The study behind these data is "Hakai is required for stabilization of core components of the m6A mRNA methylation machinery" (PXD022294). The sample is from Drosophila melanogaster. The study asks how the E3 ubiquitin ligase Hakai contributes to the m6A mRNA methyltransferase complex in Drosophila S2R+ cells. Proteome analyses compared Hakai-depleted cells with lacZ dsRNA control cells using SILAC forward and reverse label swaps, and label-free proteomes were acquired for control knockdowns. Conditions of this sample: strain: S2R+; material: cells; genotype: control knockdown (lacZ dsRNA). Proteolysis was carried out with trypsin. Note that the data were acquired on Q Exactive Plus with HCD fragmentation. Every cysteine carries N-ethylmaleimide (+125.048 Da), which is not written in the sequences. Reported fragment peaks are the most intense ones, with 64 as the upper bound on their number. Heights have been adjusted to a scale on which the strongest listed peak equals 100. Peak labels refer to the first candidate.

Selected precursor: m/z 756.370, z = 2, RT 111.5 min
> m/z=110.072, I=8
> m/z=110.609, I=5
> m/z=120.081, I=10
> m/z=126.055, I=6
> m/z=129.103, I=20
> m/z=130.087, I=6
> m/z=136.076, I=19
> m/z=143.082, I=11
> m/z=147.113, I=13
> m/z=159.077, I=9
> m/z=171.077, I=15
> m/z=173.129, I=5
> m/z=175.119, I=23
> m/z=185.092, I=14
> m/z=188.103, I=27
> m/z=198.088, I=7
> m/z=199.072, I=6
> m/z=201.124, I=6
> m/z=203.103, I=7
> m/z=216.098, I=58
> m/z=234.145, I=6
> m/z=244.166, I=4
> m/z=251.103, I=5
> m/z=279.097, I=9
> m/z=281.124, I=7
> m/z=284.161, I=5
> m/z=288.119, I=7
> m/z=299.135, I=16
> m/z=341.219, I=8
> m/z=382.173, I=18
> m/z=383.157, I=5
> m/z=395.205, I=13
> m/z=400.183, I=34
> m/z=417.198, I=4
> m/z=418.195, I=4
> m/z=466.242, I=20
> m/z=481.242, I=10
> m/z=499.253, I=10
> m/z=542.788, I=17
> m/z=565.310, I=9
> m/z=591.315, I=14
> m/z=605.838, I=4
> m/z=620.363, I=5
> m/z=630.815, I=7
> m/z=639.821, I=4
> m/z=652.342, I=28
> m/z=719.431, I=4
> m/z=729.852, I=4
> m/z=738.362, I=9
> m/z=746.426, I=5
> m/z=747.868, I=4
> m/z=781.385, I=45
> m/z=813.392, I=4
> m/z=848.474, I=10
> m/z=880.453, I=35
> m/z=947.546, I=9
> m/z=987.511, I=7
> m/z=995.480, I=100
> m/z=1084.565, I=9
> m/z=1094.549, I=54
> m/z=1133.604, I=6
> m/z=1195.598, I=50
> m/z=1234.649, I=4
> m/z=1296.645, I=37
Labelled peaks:
136.076	Y immonium
173.129	int TV-28
175.119	y1
185.092	int TT-18
188.103	a2
198.088	b2-18
199.072	b2-17
201.124	int TV
203.103	int TT
216.098	b2
299.135	b3-18
395.205	y3
400.183	b4-18
417.198	int TTVD
418.195	b4
466.242	y4
499.253	b5-18
565.310	y5
639.821	y12-18^2
652.342	y6
781.385	y7
880.453	y8
995.480	y9
1094.549	y10
1195.598	y11
1296.645	y12
Matches: {"NTTTVDVESVAGYR": "99%"}
Modifications: none | Formula: C63H102N18O25 | Calculated mass: 1510.7264 Da | Intensity explained: 67% | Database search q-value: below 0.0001 | From protein: Twenty-four, isoform B (tyf, Q9W4M7) | Order taken from the database: N1-T2, G12-Y13
Likely interfering peptide: SAEDAQSKPVAPPPVSFSEPPK (3+), giving y1 147.113, b2 159.077, y2 244.166, b3 288.119, y3 341.219, y9 987.511, y10 1084.565